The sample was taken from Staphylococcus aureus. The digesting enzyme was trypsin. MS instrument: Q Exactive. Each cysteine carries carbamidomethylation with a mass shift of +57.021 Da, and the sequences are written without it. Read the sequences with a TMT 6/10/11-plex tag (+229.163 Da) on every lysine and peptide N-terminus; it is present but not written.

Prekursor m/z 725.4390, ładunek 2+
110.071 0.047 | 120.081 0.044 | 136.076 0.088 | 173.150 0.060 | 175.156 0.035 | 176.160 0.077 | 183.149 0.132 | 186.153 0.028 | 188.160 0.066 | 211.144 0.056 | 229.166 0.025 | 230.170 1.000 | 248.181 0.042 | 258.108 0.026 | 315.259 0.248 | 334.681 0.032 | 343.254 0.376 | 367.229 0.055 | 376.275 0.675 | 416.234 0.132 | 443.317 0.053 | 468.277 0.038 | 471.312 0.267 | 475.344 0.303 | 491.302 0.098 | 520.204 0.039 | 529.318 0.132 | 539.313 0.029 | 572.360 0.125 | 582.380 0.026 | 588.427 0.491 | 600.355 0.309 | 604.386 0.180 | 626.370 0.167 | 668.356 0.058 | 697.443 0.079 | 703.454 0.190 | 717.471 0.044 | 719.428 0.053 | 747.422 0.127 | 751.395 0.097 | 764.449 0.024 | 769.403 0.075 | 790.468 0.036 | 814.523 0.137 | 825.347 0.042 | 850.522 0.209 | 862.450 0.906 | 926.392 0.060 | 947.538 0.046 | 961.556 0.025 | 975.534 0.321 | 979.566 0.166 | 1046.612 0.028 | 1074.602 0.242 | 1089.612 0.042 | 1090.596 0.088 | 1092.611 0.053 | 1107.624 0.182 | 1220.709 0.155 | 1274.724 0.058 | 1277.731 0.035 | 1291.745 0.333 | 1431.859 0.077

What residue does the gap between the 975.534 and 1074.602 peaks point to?
The difference is 99.068, which corresponds to valine (V), residue mass 99.068.

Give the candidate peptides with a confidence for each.
1) LQEFDIVK [99%]

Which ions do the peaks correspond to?
- immonium F, 120.081
- tag ion, 230.170
- internal QE, 258.108
- a1, 315.259
- b1, 343.254
- y1, 376.275
- a2, 443.317
- b2, 471.312
- y2, 475.344
- internal QEFD, 520.204
- a3, 572.360
- y3, 588.427
- b3, 600.355
- y4, 703.454
- a4, 719.428
- b4, 747.422
- y5, 850.522
- b5, 862.450
- a6, 947.538
- y6-18, 961.556
- b6, 975.534
- y6, 979.566
- a7, 1046.612
- b7, 1074.602
- y7-18, 1089.612
- y7-17, 1090.596
- y7, 1107.624

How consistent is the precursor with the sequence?
The deviation from the calculated m/z of 725.4395 is -0.7 ppm.